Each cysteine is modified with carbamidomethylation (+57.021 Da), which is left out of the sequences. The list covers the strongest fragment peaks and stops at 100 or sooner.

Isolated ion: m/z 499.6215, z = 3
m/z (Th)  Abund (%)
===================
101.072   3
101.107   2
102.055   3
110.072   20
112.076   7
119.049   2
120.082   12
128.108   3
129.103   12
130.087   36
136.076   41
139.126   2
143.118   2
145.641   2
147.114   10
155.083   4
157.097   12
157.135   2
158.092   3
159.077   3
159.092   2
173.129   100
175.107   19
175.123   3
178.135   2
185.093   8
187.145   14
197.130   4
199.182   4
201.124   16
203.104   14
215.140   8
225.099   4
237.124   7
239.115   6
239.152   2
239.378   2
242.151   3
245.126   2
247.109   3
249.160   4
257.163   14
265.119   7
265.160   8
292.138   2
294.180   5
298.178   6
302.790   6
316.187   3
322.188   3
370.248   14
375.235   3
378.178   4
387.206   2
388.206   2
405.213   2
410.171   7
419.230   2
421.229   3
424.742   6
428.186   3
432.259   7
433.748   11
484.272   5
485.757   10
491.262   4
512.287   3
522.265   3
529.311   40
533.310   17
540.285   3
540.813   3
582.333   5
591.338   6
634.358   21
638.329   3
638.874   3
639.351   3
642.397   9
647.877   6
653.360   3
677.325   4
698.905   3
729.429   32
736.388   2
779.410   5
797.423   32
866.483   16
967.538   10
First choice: TTLTLTHSLPGISR (prob. 0.99)
Calculated monoisotopic mass: 1495.8358 Da
Intensity explained: 32%
Measured neutral mass: 1495.843 Da
Stretches of unproven order: I12-R14
Fragment annotation: 529.311 y5 | 729.429 y7 | 110.072 Imm-H | 175.107 a2 | 866.483 y8 | 203.104 b2 | 433.748 y8(2+) | 967.538 y9 | 642.397 y6 | 185.093 b2-H2O | 265.160 y5(2+) | 432.259 y4 | 647.877 y12(2+) | 424.742 y8-H2O(2+) | 298.178 b3-H2O | 591.338 y11(2+) | 582.333 y11-H2O(2+) | 484.272 y9(2+) | 638.874 y12-H2O(2+) | 316.187 b3 | 158.092 y1-NH3 | 540.813 y10(2+) | 375.235 y3 | 512.287 y5-NH3 | 245.126 y2-NH3 | 419.230 b8-H2O(2+)

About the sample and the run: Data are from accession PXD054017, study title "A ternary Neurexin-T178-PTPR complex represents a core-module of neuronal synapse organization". Species in the dataset: Mus musculus and Rattus norvegicus. The peptides come from proteins digested with trypsin. Method used for fragmentation: HCD.